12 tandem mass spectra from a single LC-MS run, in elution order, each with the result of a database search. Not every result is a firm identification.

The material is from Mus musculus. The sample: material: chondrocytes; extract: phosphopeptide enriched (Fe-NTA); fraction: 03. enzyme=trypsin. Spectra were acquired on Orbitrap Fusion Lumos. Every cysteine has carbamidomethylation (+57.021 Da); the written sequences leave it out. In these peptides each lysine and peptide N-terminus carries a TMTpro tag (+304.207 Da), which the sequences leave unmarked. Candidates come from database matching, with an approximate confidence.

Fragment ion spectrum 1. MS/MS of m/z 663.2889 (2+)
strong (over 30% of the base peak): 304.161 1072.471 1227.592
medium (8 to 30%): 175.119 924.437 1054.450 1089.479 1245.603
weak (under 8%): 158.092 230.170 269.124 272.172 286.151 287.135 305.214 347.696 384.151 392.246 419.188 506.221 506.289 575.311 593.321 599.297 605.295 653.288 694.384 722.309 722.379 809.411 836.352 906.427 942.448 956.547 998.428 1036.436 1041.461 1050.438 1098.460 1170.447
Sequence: SNS[+79.9663]FSDER
Match confidence: near certain
Alternative assignments: none close
Chemical formula: C45[13C]7H82N13[15N]2O23P
Precursor error: +0.9 ppm
Intensity explained: 35%
Order not shown by the fragments: none
Annotated peaks:
y2: 304.161
b6-H3PO4: 924.437
y1: 175.119
y5: 653.288
b3-H3PO4: 575.311
b1: 392.246
b2: 506.289
y2-H2O: 286.151
b4-H3PO4: 722.379
y2-NH3: 287.135
y6-H3PO4: 722.309
b5-H3PO4: 809.411
y7-H3PO4: 836.352
cleaved tag: 305.214
y4: 506.221
y1-NH3: 158.092
y3: 419.188

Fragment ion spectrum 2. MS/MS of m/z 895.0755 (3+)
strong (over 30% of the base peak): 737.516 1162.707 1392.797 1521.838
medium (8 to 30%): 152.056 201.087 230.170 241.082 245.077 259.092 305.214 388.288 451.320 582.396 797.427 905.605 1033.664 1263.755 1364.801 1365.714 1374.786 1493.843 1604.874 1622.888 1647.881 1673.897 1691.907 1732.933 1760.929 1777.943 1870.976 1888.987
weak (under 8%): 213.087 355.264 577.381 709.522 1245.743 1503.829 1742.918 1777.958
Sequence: KPAQETEETS[+79.9663]SQESAEED
Match confidence: toss-up
Alternative assignments: KPAQETEETSS[+79.9663]QESAEED (long shot); KPAQETEETSSQES[+79.9663]AEED (long shot)
The doubt is over which residue is modified.
Annotated peaks, assuming the first:
b8: 1521.838
b1: 737.516
b7: 1392.797
b5: 1162.707
y2-H2O: 245.077
b6: 1263.755
b4: 1033.664
b10-H3PO4: 1691.907
a8: 1493.843
b3: 905.605
internal-EE-H2O: 241.082
cleaved tag: 305.214
internal-EE: 259.092
b9: 1622.888
a7: 1364.801
b9-H2O: 1604.874
b7-H2O: 1374.786
internal-AE: 201.087
b8-H2O: 1503.829
a1: 709.522
b6-H2O: 1245.743

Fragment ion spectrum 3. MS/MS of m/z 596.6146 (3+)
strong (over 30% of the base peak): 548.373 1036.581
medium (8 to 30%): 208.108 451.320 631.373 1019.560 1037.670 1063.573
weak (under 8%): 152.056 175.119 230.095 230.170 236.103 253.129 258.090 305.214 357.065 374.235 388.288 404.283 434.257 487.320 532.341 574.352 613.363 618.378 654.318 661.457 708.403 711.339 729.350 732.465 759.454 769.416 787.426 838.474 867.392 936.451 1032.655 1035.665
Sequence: S[+79.9663]LSGSS[+79.9663]PCPK
Match confidence: very likely
Alternative assignments: S[+79.9663]LSGS[+79.9663]SPCPK (long shot)
The doubt is over which residue is modified.
Chemical formula: C57[13C]14H122N14[15N]4O28P2S
Precursor error: -0.2 ppm
Intensity explained: 35%
Order not shown by the fragments: S1-G4, S5-P7
Annotated peaks, assuming the first:
y2: 548.373
y1: 451.320
b4-H3PO4: 631.373
cleaved tag: 305.214
b4: 729.350
b2-H3PO4: 487.320
y3: 708.403
b4-H2O: 711.339
b3-H3PO4: 574.352
b3-H2O: 654.318

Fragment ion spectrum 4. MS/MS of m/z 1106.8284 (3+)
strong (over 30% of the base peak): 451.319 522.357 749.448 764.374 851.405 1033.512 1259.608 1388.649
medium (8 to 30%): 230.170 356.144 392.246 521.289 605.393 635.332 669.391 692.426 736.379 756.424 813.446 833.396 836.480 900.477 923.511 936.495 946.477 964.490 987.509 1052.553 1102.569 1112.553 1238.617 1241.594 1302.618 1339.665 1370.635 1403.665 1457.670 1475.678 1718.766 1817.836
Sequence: SENESLS[+79.9663]PEESENVTGEESSGSM[+15.9949]AK
Match confidence: near certain
Alternative assignments: none close
Chemical formula: C118[13C]14H215N30[15N]4O60PS
Precursor error: +0.2 ppm
Intensity explained: 90%
Order not shown by the fragments: S7-V14, G16-E18
Annotated peaks:
b7-H3PO4: 1033.512
b4: 764.374
b5: 851.405
y1: 451.319
y2: 522.357
b10-H3PO4: 1388.649
b9-H3PO4: 1259.608
y5-CH4SO: 749.448
b6: 964.490
y7-CH4SO: 923.511
y5: 813.446
y6-CH4SO: 836.480
b3: 635.332
y7: 987.509
y11-CH4SO: 1339.665
y6: 900.477
y3-CH4SO: 605.393
y10-CH4SO: 1238.617
y11: 1403.665
y3: 669.391
b5-H2O: 833.396
b13-H3PO4: 1718.766
y4: 756.424
y4-CH4SO: 692.426
b6-H2O: 946.477
y8-CH4SO: 1052.553
a4: 736.379
b1: 392.246
b2: 521.289
y10: 1302.618
b14-H3PO4: 1817.836
b11-H3PO4: 1475.678
a6: 936.495
internal-PEE: 356.144

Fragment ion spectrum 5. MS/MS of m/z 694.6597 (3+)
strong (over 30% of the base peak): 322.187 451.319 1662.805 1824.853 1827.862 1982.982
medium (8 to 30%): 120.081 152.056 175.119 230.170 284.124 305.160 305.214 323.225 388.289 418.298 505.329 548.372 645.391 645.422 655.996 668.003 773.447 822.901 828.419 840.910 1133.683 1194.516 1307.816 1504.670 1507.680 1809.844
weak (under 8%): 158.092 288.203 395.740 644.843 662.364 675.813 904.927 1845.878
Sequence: SLERPSSSAS[+79.9663]MAGDFR
Match confidence: long shot
Alternative assignments: SLERPSSS[+79.9663]ASMAGDFR (long shot); SLERPSS[+79.9663]SASMAGDFR (long shot); SLERPS[+79.9663]SSASMAGDFR (long shot)
The doubt is over which residue is modified.
Annotated peaks, assuming the first:
y2: 322.187
b14-H3PO4: 1662.805
cleaved tag: 305.214
y1: 175.119
y12-H3PO4: 1194.516
b15-H3PO4: 1809.844
b2: 505.329
Imm-F: 120.081
y2-NH3: 305.160
b4-NH3: 773.447
b10-H3PO4²⁺: 644.843
y1-NH3: 158.092
b4²⁺: 395.740
y13-H3PO4²⁺: 675.813

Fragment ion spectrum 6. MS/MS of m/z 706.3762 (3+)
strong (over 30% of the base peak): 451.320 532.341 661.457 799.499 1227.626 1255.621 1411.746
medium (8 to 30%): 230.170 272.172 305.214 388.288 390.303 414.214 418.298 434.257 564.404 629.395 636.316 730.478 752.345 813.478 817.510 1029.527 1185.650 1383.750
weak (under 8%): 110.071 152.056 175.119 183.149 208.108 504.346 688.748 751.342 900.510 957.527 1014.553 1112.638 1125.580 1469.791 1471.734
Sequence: INPPSSGGTSSS[+79.9663]PIK
Match confidence: very likely
Alternative assignments: none close
Chemical formula: C76[13C]14H152N19[15N]4O32P
Precursor error: +0.2 ppm
Intensity explained: 50%
Order not shown by the fragments: P4-S5, T9-S12
Annotated peaks:
b2: 532.341
y1: 451.320
y3: 661.457
y4-H3PO4: 730.478
b1: 418.298
cleaved tag: 305.214
y2: 564.404
y5-H3PO4: 817.510
b3: 629.395
b5: 813.478
a1: 390.303
b8: 1014.553
b7: 957.527
a2: 504.346
b6: 900.510

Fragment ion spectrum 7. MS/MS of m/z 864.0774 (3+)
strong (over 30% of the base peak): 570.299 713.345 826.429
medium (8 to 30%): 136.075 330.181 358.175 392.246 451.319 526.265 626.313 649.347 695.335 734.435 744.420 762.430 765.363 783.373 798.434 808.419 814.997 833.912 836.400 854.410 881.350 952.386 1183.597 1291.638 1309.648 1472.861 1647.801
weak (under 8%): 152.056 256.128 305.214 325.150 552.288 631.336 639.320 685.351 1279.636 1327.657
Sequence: SM[+15.9949]SSIPPYPASSLAGSS[+79.9663]PPGSGR
Match confidence: very likely
Alternative assignments: none close
Chemical formula: C101[13C]7H174N27[15N]2O40PS
Precursor error: -0.1 ppm
Intensity explained: 76%
Order not shown by the fragments: M2-S3, P6-Y8, P9-L13, G15-S17, P18-R23
Annotated peaks:
y6: 570.299
b5: 826.429
b4: 713.345
b5-CH4SO: 762.430
a5: 798.434
internal-PPY: 358.175
b4-H2O: 695.335
y18-H3PO4²⁺: 833.912
b4-CH4SO: 649.347
b5-H2O: 808.419
y10-H3PO4: 854.410
Imm-Y: 136.075
y15-H3PO4: 1309.648
y9-H3PO4: 783.373
internal-PPYPA: 526.265
b8: 1183.597
b3: 626.313
y9: 881.350
y10: 952.386
b1: 392.246
cleaved tag: 305.214
internal-PAS: 256.128
a4: 685.351
y6-H2O: 552.288
y7-H3PO4: 639.320

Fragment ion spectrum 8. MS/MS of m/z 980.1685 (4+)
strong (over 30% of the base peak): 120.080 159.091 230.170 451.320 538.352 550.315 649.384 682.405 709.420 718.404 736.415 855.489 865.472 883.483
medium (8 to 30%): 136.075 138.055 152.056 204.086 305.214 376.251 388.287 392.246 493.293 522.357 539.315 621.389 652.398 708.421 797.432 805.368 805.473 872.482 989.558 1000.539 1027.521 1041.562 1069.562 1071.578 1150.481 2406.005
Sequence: STGVSFWTQDS[+79.9663]DENEQERQS[+79.9663]DTEDGSSK
Match confidence: toss-up
Alternative assignments: STGVSFWT[+79.9663]QDS[+79.9663]DENEQERQSDTEDGSSK (long shot); STGVSFWT[+79.9663]QDSDENEQERQS[+79.9663]DTEDGSSK (long shot)
The doubt is over which residue is modified.
Annotated peaks, assuming the first:
b5: 736.415
b6: 883.483
Imm-W: 159.091
b4: 649.384
y1: 451.320
b3: 550.315
b5-H2O: 718.404
y4: 682.405
b6-H2O: 865.472
Imm-F: 120.080
y2: 538.352
a6: 855.489
cleaved tag: 305.214
y5: 797.432
a4: 621.389
b1: 392.246
a7: 1041.562
b7: 1069.562
b2: 493.293
a5: 708.421
y7: 1027.521

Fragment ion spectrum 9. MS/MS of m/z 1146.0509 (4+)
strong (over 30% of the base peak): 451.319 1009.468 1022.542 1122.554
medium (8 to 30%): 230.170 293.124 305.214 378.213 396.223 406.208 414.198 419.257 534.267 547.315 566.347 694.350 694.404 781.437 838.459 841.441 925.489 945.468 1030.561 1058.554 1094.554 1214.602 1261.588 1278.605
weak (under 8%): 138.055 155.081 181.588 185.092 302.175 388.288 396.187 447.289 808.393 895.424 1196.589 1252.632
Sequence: NQM[+15.9949]GGSNISS[+79.9663]PGLQPSTQLSNLGSTETLEETPSGSQDK
Match confidence: toss-up
Alternative assignments: NQM[+15.9949]GGSNIS[+79.9663]SPGLQPSTQLSNLGSTETLEETPSGSQDK (long shot); NQM[+15.9949]GGSNISSPGLQPS[+79.9663]TQLSNLGSTETLEETPSGSQDK (long shot); NQM[+15.9949]GGSNISSPGLQPSTQLS[+79.9663]NLGSTETLEETPSGSQDK (long shot)
The doubt is over which residue is modified.
Annotated peaks, assuming the first:
y7: 1022.542
b8: 1122.554
y1: 451.319
b7: 1009.468
y2: 566.347
b10-H3PO4: 1278.605
b8-CH4SO: 1058.554
b7-CH4SO: 945.468
y5: 838.459
b2: 547.315
internal-QPST: 414.198
a8: 1094.554
y3: 694.404
y4: 781.437
cleaved tag: 305.214
b3: 694.350
internal-PGLQ: 396.223
y6: 925.489
b1: 419.257
b5: 808.393
internal-PS: 185.092
y9: 1252.632
internal-PG: 155.081
b6: 895.424

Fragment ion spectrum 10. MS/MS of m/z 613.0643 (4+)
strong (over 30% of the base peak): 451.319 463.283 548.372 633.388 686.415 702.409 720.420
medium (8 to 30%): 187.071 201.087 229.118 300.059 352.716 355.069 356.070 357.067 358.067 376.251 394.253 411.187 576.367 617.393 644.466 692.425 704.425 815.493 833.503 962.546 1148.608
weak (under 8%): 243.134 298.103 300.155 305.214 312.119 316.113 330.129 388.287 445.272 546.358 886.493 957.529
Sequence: ASLGSLEGEVEAEASS[+79.9663]PK
Match confidence: very likely
Alternative assignments: none close
Chemical formula: C89[13C]14H172N21[15N]4O40P
Precursor error: -0.0 ppm
Intensity explained: 71%
Order not shown by the fragments: G8-E9, V10-S16
Annotated peaks:
y2: 548.372
b5: 720.420
b5-H2O: 702.409
b4: 633.388
y1: 451.319
b2: 463.283
y3-H3PO4: 617.393
b6: 833.503
b3: 576.367
b7: 962.546
internal-EA: 201.087
internal-EV: 229.118
b6-H2O: 815.493
internal-EG: 187.071
b1: 376.251
a5: 692.425
b9: 1148.608
y4-H3PO4²⁺: 352.716
y4-H3PO4: 704.425
cleaved tag: 305.214
internal-EGE: 316.113
internal-EAE: 330.129
internal-EGE-H2O: 298.103
b2-H2O: 445.272
internal-EAE-H2O: 312.119
internal-LEG: 300.155
internal-LE: 243.134

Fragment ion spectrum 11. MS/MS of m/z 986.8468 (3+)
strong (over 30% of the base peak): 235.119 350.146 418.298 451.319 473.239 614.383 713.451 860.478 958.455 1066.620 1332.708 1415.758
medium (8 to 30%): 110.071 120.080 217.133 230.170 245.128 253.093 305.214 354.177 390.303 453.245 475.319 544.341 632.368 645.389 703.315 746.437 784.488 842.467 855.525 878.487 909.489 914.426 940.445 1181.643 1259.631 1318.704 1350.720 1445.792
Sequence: IGS[+79.9663]TTNPFLDIPHDPNAAVYK
Match confidence: very likely
Alternative assignments: IGST[+79.9663]TNPFLDIPHDPNAAVYK (long shot)
The doubt is over which residue is modified.
Chemical formula: C119[13C]14H207N28[15N]4O41P
Precursor error: +0.0 ppm
Intensity explained: 87%
Order not shown by the fragments: S3-N6, P7-I11, P15-N16
Annotated peaks, assuming the first:
b6-H3PO4: 860.478
y7: 1066.620
y2: 614.383
internal-PFLD: 473.239
internal-PH: 235.119
y1: 451.319
y10: 1415.758
b10-H3PO4: 1332.708
internal-PHD: 350.146
b1: 418.298
b6: 958.455
y3: 713.451
internal-HD: 253.093
cleaved tag: 305.214
y4: 784.488
internal-PF-CO: 217.133
y5: 855.525
y8: 1181.643
internal-PNAA: 354.177
internal-PF: 245.128
y9: 1318.704
Imm-F: 120.080
b5-H3PO4: 746.437
b3-H3PO4: 544.341
b4-H3PO4: 645.389
a1: 390.303
b6-H2O: 940.445
b2: 475.319
internal-PNAAV: 453.245
Imm-H: 110.071
b11-H3PO4: 1445.792

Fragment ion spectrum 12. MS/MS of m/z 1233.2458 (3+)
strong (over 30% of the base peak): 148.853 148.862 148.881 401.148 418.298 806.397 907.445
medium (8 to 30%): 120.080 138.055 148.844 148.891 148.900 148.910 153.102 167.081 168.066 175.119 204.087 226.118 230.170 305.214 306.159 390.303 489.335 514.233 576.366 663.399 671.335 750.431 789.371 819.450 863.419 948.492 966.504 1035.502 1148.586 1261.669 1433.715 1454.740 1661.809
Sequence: IASSSSENNFLSGSPSS[+79.9663]PMGDILQTPQFQMR
Match confidence: toss-up
Alternative assignments: IASSSSENNFLSGS[+79.9663]PSSPMGDILQTPQFQMR (long shot); IASSSSENNFLSGSPS[+79.9663]SPMGDILQTPQFQMR (long shot); IASSSSENNFLS[+79.9663]GSPSSPMGDILQTPQFQMR (long shot)
The doubt is over which residue is modified.
Annotated peaks, assuming the first:
y6: 806.397
b1: 418.298
y7: 907.445
internal-PMGD: 401.148
y8: 1035.502
y9: 1148.586
y14: 1661.809
a1: 390.303
y10: 1261.669
b4: 663.399
y1: 175.119
Imm-F: 120.080
y12: 1433.715
cleaved tag: 305.214
b2: 489.335
b6-H2O: 819.450
b11: 1454.740
b7: 966.504
b3: 576.366
y2: 306.159
b5: 750.431
y6-NH3: 789.371
internal-PQ: 226.118
internal-PMGDI: 514.233
b7-H2O: 948.492